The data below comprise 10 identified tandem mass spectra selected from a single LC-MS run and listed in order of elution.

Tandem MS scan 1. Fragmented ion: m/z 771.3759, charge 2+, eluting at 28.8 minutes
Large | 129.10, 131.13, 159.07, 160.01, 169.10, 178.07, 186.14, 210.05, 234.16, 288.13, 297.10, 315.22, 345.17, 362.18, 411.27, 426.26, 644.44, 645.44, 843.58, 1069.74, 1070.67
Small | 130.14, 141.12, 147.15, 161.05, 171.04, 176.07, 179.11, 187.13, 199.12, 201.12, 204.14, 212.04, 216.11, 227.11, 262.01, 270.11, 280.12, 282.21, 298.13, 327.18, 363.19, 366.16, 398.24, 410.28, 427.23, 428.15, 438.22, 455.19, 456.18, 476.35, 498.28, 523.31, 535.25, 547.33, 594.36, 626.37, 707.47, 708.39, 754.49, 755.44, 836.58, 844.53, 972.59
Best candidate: SAEGQPEAQPALESK (near certain)
Elemental formula: C64H104N18O26 | Share of listed intensity explained: 53%
Annotated peaks: 147.15 y1; 234.16 y2; 363.19 y3; 476.35 y4; 547.33 y5; 644.44 y6; 843.58 y8; 972.59 y9; 1069.74 y10; 535.25 y10^2; 159.07 b2; 288.13 b3; 345.17 b4; 129.10 y1-18; 216.11 y2-18; 626.37 y6-18; 754.49 y7-18; 755.44 y7-17; 141.12 b2-18; 270.11 b3-18; 327.18 b4-18; 455.19 b5-18; 131.13 a2; 645.44 y6+i; 844.53 y8+i; 1070.67 y10+i

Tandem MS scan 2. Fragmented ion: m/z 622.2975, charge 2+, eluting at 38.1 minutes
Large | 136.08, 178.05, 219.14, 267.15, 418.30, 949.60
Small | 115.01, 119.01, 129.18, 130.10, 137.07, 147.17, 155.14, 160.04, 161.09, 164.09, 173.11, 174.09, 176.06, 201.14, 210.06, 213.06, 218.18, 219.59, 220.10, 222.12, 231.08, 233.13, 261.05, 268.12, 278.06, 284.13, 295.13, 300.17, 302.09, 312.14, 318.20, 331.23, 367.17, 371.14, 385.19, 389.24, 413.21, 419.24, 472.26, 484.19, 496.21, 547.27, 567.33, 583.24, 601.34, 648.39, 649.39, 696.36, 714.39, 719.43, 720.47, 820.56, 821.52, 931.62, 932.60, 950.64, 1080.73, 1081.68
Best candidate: YMETATESLAK (near certain)
Elemental formula: C53H86N12O20S | Share of listed intensity explained: 37%
Annotated peaks: 147.17 y1; 218.18 y2; 331.23 y3; 418.30 y4; 547.27 y5; 648.39 y6; 719.43 y7; 820.56 y8; 949.60 y9; 295.13 b2; 129.18 y1-18; 201.14 y2-17; 267.15 a2; 419.24 y4+i; 649.39 y6+i; 720.47 y7+i; 821.52 y8+i; 950.64 y9+i

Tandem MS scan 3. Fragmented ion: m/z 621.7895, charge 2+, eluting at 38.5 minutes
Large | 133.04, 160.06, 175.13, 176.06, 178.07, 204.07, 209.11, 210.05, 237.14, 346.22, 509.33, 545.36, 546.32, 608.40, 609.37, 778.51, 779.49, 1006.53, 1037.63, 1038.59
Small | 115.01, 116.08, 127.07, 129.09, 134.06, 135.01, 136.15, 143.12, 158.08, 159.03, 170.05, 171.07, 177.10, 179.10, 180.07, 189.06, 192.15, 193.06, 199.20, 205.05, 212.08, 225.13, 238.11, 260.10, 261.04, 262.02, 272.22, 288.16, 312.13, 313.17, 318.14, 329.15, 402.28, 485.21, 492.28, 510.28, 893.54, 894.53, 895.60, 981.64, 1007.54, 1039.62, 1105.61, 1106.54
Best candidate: HVC[Carbamidomethyl]VSDPLC[Carbamidomethyl]R (very likely)
Elemental formula: C50H83N17O16S2 | Share of listed intensity explained: 23%
Annotated peaks: 175.13 y1; 545.36 y4; 1006.53 y8; 1105.61 y9; 237.14 b2; 158.08 y1-17; 318.14 y2-17; 209.11 a2; 546.32 y4+i; 1007.54 y8+i; 1106.54 y9+i

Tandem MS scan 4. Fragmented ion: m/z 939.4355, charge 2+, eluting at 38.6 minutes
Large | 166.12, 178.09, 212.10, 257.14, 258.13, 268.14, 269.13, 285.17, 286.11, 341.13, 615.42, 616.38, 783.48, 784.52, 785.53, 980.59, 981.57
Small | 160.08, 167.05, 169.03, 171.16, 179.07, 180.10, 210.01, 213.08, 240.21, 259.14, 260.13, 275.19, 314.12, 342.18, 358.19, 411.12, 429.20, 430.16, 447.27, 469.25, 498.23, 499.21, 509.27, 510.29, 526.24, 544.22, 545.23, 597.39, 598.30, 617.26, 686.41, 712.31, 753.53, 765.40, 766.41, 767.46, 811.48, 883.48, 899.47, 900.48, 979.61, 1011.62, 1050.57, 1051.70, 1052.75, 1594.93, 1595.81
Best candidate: FHPDTDDAPVPAPAGDQK (near certain)
Elemental formula: C82H120N22O29 | Share of listed intensity explained: 35%
Annotated peaks: 275.19 y2; 447.27 y4; 615.42 y6; 686.41 y7; 783.48 y8; 979.61 y10; 1050.57 y11; 285.17 b2; 598.30 b5; 899.47 b8; 429.20 y4-18; 597.39 y6-18; 765.40 y8-18; 766.41 y8-17; 257.14 a2; 469.25 a4

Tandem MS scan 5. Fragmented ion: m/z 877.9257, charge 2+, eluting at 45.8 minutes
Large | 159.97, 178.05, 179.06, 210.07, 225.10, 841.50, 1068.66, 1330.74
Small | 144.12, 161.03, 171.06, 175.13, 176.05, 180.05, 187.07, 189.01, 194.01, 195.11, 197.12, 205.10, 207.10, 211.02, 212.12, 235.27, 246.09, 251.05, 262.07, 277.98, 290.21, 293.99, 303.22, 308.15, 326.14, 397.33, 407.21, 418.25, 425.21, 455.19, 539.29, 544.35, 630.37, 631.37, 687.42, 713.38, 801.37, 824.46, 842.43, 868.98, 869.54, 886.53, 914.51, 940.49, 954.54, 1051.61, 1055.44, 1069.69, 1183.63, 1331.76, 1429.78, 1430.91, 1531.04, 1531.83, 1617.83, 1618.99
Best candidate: HSTVFDNLPNPDDRK (near certain)
Elemental formula: C75H115N23O26 | Share of listed intensity explained: 44%
Annotated peaks: 303.22 y2; 418.25 y3; 630.37 y5; 841.50 y7; 954.54 y8; 1068.66 y9; 1183.63 y10; 1330.74 y11; 1429.78 y12; 1617.83 y14; 225.10 b2; 326.14 b3; 425.21 b4; 687.42 b6; 801.37 b7; 914.51 b8; 824.46 y7-17; 1051.61 y9-17; 207.10 b2-18; 308.15 b3-18; 407.21 b4-18; 197.12 a2; 397.33 a4; 544.35 a5; 886.53 a8; 868.98 precursor-18^2; 631.37 y5+i; 842.43 y7+i; 1069.69 y9+i; 1331.76 y11+i; 1430.91 y12+i; 1618.99 y14+i

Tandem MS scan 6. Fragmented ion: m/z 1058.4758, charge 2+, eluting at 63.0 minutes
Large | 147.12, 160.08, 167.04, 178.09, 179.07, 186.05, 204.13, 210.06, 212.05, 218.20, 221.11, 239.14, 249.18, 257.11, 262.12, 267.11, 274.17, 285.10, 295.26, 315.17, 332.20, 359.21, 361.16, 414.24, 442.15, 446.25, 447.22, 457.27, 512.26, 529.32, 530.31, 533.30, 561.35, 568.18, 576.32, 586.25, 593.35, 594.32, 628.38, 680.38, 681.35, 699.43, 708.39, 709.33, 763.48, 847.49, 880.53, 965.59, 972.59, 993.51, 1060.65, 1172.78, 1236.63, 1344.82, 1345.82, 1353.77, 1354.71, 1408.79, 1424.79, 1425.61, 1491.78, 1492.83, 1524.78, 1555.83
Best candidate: FFEHFGDLSSADAVM[Oxidation]NNAK (near certain)
Elemental formula: C93H134N24O31S | Share of listed intensity explained: 45%
Annotated peaks: 147.12 y1; 218.20 y2; 332.20 y3; 446.25 y4; 593.35 y5; 763.48 y7; 1236.63 y12; 1408.79 y14; 1555.83 y15; 295.26 b2; 561.35 b4; 708.39 b5; 880.53 b7; 993.51 b8; 1353.77 b12; 1424.79 b13; 315.17 y3-17; 576.32 y5-17; 267.11 a2; 533.30 a4; 680.38 a5; 965.59 a8; 594.32 y5+i; 709.33 b5+i; 1354.71 b12+i; 1425.61 b13+i

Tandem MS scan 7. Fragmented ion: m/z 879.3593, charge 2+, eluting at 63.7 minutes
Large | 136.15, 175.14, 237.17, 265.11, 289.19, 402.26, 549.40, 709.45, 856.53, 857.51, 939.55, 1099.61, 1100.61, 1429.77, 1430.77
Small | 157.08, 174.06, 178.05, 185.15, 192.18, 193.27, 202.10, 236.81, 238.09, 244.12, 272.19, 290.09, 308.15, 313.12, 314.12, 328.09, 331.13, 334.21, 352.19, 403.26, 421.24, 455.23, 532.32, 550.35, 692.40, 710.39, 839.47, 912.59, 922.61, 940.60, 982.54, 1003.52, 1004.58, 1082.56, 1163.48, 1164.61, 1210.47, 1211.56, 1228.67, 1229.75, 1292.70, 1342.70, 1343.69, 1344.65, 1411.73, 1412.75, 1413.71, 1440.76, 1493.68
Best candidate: TYSNEC[Carbamidomethyl]M[Oxidation]FC[Carbamidomethyl]FLNR (near certain)
Elemental formula: C74H108N20O24S3 | Share of listed intensity explained: 55%
Annotated peaks: 175.14 y1; 289.19 y2; 402.26 y3; 549.40 y4; 709.45 y5; 856.53 y6; 1003.52 y7; 1163.48 y8; 1292.70 y9; 1493.68 y11; 265.11 b2; 352.19 b3; 157.08 y1-18; 272.19 y2-17; 532.32 y4-17; 692.40 y5-17; 839.47 y6-17; 334.21 b3-18; 237.17 a2; 136.15 imm(Y); 403.26 y3+i; 550.35 y4+i; 710.39 y5+i; 857.51 y6+i; 1004.58 y7+i; 1164.61 y8+i

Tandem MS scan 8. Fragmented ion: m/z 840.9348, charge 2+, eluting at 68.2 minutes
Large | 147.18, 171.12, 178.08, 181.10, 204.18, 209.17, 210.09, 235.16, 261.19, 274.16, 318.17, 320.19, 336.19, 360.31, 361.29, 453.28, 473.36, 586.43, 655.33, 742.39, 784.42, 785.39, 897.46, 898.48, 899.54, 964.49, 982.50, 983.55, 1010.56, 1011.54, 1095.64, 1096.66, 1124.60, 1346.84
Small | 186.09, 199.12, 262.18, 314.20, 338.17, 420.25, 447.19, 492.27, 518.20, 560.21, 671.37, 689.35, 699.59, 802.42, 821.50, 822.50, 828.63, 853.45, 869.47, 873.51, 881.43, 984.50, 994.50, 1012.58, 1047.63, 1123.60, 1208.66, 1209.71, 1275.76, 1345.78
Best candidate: TPHAEDMAELIIVGGK (near certain)
Elemental formula: C73H121N19O24S | Share of listed intensity explained: 46%
Annotated peaks: 147.18 y1; 204.18 y2; 261.19 y3; 360.31 y4; 473.36 y5; 586.43 y6; 699.59 y7; 828.63 y8; 1345.78 y13; 199.12 b2; 336.19 b3; 853.45 b8; 982.50 b9; 1095.64 b10; 1208.66 b11; 186.09 y2-18; 181.10 b2-18; 318.17 b3-18; 518.20 b5-18; 964.49 b9-18; 171.12 a2; 361.29 y4+i; 983.55 b9+i; 1096.66 b10+i; 1209.71 b11+i

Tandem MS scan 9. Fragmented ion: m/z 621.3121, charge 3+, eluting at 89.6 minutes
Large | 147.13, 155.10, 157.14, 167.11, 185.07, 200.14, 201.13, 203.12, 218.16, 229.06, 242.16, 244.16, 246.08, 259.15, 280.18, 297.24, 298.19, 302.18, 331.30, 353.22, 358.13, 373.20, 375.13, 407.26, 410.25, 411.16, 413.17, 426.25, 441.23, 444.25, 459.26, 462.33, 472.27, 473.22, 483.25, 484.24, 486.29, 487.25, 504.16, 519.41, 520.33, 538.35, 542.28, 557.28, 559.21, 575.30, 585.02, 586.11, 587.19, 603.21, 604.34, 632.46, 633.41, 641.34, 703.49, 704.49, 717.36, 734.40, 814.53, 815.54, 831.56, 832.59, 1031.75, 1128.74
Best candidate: MNEEVMPSIQALGMLAK (near certain)
Elemental formula: C79H136N20O25S3 | Share of listed intensity explained: 49%
Annotated peaks: 147.13 y1; 218.16 y2; 331.30 y3; 462.33 y4; 519.41 y5; 632.46 y6; 703.49 y7; 831.56 y8; 1031.75 y10; 1128.74 y11; 246.08 b2; 375.13 b3; 504.16 b4; 603.21 b5; 734.40 b6; 200.14 y2-18; 444.25 y4-18; 229.06 b2-17; 486.29 b4-18; 717.36 b6-17; 575.30 a5; 520.33 y5+i; 604.34 b5+i; 633.41 y6+i; 704.49 y7+i; 832.59 y8+i

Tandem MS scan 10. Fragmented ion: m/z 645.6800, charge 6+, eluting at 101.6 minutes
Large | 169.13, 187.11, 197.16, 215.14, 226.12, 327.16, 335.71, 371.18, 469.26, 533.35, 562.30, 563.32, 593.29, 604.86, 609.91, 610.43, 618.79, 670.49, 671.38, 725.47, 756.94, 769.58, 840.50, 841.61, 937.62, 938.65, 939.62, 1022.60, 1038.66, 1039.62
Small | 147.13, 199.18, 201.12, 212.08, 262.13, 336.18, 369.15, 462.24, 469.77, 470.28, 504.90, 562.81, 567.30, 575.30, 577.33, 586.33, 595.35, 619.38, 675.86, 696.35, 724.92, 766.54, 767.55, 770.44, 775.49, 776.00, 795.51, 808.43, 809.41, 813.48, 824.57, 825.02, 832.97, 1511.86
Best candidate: VDPVNFKLLSHSLLVTLAC[Carbamidomethyl]HLPNDFTPAVHASLDK (very likely)
Elemental formula: C176H278N46O50S | Share of listed intensity explained: 44%
Annotated peaks: 147.13 y1; 262.13 y2; 462.24 y4; 533.35 y5; 670.49 y6; 769.58 y7; 840.50 y8; 937.62 y9; 469.26 y9^2; 1038.66 y10; 593.29 y11^2; 1511.86 y14; 215.14 b2; 197.16 b2-18; 187.11 a2; 671.38 y6+i; 770.44 y7+i; 841.61 y8+i; 938.65 y9+i

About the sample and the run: Proteins were cut into peptides with trypsin. MS2 fragmentation method: HCD. Expect fragment mass errors of up to 0.5 m/z.